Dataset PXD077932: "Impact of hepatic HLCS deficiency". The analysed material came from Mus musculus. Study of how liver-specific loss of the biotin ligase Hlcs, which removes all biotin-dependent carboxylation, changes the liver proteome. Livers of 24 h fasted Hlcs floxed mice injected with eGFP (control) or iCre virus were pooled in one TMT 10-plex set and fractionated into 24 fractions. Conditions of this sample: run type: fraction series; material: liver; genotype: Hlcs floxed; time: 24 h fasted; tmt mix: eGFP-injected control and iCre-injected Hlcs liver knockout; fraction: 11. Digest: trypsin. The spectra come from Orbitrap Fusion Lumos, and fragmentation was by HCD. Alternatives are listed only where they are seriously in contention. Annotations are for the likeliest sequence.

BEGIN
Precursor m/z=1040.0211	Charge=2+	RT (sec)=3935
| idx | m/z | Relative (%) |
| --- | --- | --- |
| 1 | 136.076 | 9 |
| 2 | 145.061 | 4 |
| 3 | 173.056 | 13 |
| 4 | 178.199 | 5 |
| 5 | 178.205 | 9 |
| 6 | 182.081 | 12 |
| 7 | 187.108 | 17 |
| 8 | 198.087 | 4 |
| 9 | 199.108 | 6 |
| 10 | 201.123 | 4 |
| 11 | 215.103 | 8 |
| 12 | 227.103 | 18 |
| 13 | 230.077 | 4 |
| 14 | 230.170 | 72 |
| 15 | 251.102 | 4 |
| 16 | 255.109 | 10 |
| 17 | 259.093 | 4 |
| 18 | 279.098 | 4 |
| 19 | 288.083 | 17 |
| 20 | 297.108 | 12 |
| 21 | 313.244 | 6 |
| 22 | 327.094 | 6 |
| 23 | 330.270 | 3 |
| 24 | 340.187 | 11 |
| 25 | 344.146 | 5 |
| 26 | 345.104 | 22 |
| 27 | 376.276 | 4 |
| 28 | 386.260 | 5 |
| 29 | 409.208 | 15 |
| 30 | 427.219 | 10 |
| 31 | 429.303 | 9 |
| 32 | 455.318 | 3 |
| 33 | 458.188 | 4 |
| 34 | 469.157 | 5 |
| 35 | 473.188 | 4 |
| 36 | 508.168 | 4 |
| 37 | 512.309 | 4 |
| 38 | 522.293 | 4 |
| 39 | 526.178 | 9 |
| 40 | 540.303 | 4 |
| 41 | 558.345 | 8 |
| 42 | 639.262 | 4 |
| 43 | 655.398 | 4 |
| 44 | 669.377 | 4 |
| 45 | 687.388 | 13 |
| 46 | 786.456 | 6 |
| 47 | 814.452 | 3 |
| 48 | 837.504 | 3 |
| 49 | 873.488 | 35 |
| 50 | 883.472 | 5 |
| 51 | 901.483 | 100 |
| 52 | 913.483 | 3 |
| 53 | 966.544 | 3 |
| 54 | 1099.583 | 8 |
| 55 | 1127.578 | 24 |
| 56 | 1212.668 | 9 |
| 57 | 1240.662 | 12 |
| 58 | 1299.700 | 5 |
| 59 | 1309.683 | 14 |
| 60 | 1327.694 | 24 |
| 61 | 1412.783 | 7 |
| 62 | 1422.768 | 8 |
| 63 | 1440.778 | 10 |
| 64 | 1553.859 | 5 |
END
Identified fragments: 182.081 y1 +Y | 297.108 y2 +D | 469.157 y4 +DG | 526.178 y5 +G | 639.262 y6 +L | 215.103 b2 +DV | 344.146 b3 +E | 473.188 b4 +E | 901.483 b6 +AK[+229.1629] | 1127.578 b8 +PE | 1240.662 b9 +L | 1327.694 b10 +S | 1440.778 b11 +L | 1553.859 b12 +L | 279.098 y2-H2O | 508.168 y5-H2O | 883.472 b6-H2O | 1309.683 b10-H2O | 1422.768 b11-H2O | 187.108 a2 | 873.488 a6 | 1099.583 a8 | 1212.668 a9 | 1299.700 a10 | 1412.783 a11 | 145.061 internal GD-CO | 173.056 internal GD | 199.108 internal PE-CO | 201.123 internal LS | 227.103 internal PE | 230.077 internal GDG | 259.093 internal EE | 288.083 internal DGD | 340.187 internal PEL | 345.104 internal GDGD | 427.219 internal PELS | 429.303 internal AK[+229.1629] | 455.318 internal K[+229.1629]P | 540.303 internal PELSL | 558.345 internal EAK[+229.1629] | 655.398 internal EAK[+229.1629]P | 687.388 internal EEAK[+229.1629] | 136.076 imm(Y) | 230.170 cleaved tag
Call: DVEEAK[+229.1629]PELSLLGDGDY (99%)
Chemical formula: C88[13C]4H144N19[15N]O34; Calculated monoisotopic mass: 2078.0258 Da; Share of listed intensity explained: 84%; Source protein: Isoamyl acetate-hydrolyzing esterase 1 homolog (Iah1, Q9DB29); Position in protein: 233-249; Protein's organism: Mus musculus